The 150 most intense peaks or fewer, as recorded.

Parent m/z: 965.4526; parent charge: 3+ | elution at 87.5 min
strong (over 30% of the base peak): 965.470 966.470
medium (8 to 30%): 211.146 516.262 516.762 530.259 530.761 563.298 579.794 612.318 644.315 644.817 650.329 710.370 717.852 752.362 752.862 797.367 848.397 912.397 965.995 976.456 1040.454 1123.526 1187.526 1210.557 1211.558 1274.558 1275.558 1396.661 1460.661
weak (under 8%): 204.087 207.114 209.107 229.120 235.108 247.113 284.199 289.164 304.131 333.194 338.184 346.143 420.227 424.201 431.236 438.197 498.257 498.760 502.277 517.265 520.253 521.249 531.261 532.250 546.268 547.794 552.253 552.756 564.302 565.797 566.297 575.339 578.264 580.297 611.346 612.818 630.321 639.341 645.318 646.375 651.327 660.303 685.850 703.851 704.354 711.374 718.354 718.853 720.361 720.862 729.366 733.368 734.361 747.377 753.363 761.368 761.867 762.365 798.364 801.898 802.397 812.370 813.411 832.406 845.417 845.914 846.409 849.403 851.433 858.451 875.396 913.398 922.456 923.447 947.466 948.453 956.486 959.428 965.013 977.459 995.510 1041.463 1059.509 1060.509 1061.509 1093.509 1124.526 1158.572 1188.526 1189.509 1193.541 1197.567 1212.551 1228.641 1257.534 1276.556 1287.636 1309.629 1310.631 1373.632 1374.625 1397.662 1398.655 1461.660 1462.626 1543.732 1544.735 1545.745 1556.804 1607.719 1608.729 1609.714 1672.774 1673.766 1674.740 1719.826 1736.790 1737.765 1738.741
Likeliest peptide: AIVM[Oxidation]AHAPDHVEFSVSFQDM[Oxidation]SPQYR
Match probability: 0.99
Chemical formula: C127H188N34O40S2; Precursor mass error: +6.8 ppm; Precursor neutral mass: 2893.336 Da; Order not shown by the fragments: A1-V3, P8-D9, P22-Q23, Y24-R25
Assignments:
| m/z | ion |
|---|---|
| 338.184 | y2 |
| 563.298 | y4 |
| 650.329 | y5 |
| 797.367 | y6 |
| 912.397 | y7 |
| 1040.454 | y8 |
| 1187.526 | y9 |
| 1274.558 | y10 |
| 1373.632 | y11 |
| 1460.661 | y12 |
| 1607.719 | y13 |
| 1736.790 | y14 |
| 284.199 | b3 |
| 431.236 | b4 |
| 502.277 | b5 |
| 639.341 | b6 |
| 710.370 | b7 |
| 922.456 | b9 |
| 1059.509 | b10 |
| 530.259 | b10^2+ |
| 1158.572 | b11 |
| 579.794 | b11^2+ |
| 1287.636 | b12 |
| 644.315 | b12^2+ |
| 717.852 | b13^2+ |
| 761.368 | b14^2+ |
| 546.268 | y4-NH3 |
| 733.368 | y6-CH4SO |
| 848.397 | y7-CH4SO |
| 976.456 | y8-CH4SO |
| 1123.526 | y9-CH4SO |
| 1210.557 | y10-CH4SO |
| 1257.534 | y10-NH3 |
| 1309.629 | y11-CH4SO |
| 1396.661 | y12-CH4SO |
| 1543.732 | y13-CH4SO |
| 1672.774 | y14-CH4SO |
| 646.375 | b7-CH4SO |
| 858.451 | b9-CH4SO |
| 995.510 | b10-CH4SO |
| 521.249 | b10-H2O^2+ |
| 752.362 | b14-H2O^2+ |
| 1556.804 | b15-CH4SO |
| 801.898 | b15-H2O^2+ |
| 845.417 | b16-H2O^2+ |
| 207.114 | FS-CO internal |
| 209.107 | AH internal |
| 229.120 | VE internal |
| 235.108 | FS internal |
| 247.113 | VM[Oxidation] internal |
| 578.264 | PDHVE internal |
| 530.761 | b10^2+ iso1 |
| 531.261 | b10^2+ iso2 |
| 564.302 | y4 iso1 |
| 580.297 | b11^2+ iso1 |
| 644.817 | b12^2+ iso1 |
| 645.318 | b12^2+ iso2 |
| 651.327 | y5 iso1 |
| 711.374 | b7 iso1 |
| 718.354 | b13^2+ iso1 |
| 718.853 | b13^2+ iso2 |
| 752.862 | b14-H2O^2+ iso1 |
| 753.363 | b14-H2O^2+ iso2 |
| 761.867 | b14^2+ iso1 |
| 762.365 | b14^2+ iso2 |
| 798.364 | y6 iso1 |
| 802.397 | b15-H2O^2+ iso1 |
| 845.914 | b16-H2O^2+ iso1 |
| 846.409 | b16-H2O^2+ iso2 |
| 849.403 | y7-CH4SO iso1 |
| 913.398 | y7 iso1 |
| 977.459 | y8-CH4SO iso1 |
| 1041.463 | y8 iso1 |
| 1060.509 | b10 iso1 |
| 1061.509 | b10 iso2 |
| 1124.526 | y9-CH4SO iso1 |
| 1188.526 | y9 iso1 |
| 1211.558 | y10-CH4SO iso1 |
| 1212.551 | y10-CH4SO iso2 |
| 1275.558 | y10 iso1 |
| 1276.556 | y10 iso2 |
| 1310.631 | y11-CH4SO iso1 |
| 1374.625 | y11 iso1 |
| 1397.662 | y12-CH4SO iso1 |
| 1398.655 | y12-CH4SO iso2 |
| 1461.660 | y12 iso1 |
| 1544.735 | y13-CH4SO iso1 |
| 1545.745 | y13-CH4SO iso2 |
| 1608.729 | y13 iso1 |
| 1673.766 | y14-CH4SO iso1 |

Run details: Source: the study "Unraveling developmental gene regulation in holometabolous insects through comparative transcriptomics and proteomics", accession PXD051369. Biological source: Bombyx mori. Sample details: material: whole animal; time: egg, freshly laid (white); stage: egg. The sample was digested using trypsin. Acquisition details: instrument Orbitrap Exploris 480, fragmentation HCD.